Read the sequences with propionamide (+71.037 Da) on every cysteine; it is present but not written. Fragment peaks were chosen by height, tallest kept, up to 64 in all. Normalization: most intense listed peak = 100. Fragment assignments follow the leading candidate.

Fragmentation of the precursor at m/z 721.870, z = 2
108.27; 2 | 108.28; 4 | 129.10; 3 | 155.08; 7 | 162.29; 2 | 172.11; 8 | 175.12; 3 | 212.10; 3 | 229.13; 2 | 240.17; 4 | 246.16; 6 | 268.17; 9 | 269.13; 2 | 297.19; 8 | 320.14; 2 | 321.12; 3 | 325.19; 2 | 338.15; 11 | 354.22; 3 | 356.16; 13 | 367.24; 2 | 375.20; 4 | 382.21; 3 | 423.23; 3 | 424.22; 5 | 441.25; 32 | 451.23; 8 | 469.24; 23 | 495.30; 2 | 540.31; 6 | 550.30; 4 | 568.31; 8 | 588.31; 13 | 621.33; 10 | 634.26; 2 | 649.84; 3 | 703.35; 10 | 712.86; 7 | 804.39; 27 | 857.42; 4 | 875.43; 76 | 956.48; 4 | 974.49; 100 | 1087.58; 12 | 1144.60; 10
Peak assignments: int. GP at 155.08 | y1+ at 175.12 | int. GGP at 212.10 | y2-NH3+ at 229.13 | y2+ at 246.16 | int. PGI at 268.17 | int. GGPG at 269.13 | b5-H2O+ at 338.15 | b5+ at 356.16 | y3+ at 375.20 | a6+ at 441.25 | b6-H2O+ at 451.23 | b6+ at 469.24 | a7+ at 540.31 | b7-H2O+ at 550.30 | b7+ at 568.31 | y5+ at 588.31 | y12++ at 621.33 | y13++ at 649.84 | y6+ at 703.35 | p-H2O++ at 712.86 | y7+ at 804.39 | y8-H2O+ at 857.42 | y8+ at 875.43 | y9-H2O+ at 956.48 | y9+ at 974.49 | y10+ at 1087.58 | y11+ at 1144.60
Candidate: SGGPGIVATDNVEAR
Reliability: 99%
Modified residues: none
Elemental formula: C59H99N19O23
Calculated mass: 1441.7161 Da
Explained intensity: 88%
Bond coverage: 12 of 14
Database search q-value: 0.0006
Measured neutral mass: 1441.725 Da
Stretches of unproven order: S1-G2, N11-V12

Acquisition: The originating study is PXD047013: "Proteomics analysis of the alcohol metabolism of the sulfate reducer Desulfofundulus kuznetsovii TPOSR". Organism(s): Desulfofundulus sp. TPOSR. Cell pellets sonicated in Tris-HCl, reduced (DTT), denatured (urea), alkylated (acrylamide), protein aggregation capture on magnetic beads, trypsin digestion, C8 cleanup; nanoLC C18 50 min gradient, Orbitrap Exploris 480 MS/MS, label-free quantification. Conditions of this sample: strain: TPOSR (DSM 110707); genome: GCF_011393055.1; material: cells; treatment: lactate (20 mM) as electron donor; time: mid-exponential phase. The protease used was trypsin. Instrument = Orbitrap Exploris 480; fragmentation = HCD.